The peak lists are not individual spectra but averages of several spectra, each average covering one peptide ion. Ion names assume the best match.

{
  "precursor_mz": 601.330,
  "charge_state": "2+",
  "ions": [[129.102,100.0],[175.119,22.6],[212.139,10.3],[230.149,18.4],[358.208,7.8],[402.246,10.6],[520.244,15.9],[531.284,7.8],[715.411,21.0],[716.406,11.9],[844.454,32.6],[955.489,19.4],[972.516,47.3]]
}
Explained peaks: 175.119 y1, 212.139 b2-18, 230.149 b2, 358.208 b3, 402.246 y3, 531.284 y4, 715.411 y6, 716.406 y6 iso1, 844.454 y7, 955.489 y8-17, 972.516 y8
Candidate sequences:
  TKQEIAEINR, 99%
PTMs: none | Formula: C50H88N16O18 | Calculated mass: 1200.6463 Da | Intensity explained: 64% | Bonds covered: 6 of 9 | Order not shown by the fragments: T1-K2, I5-A6, I8-N9

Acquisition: The sample was taken from Homo sapiens. These are HCD spectra.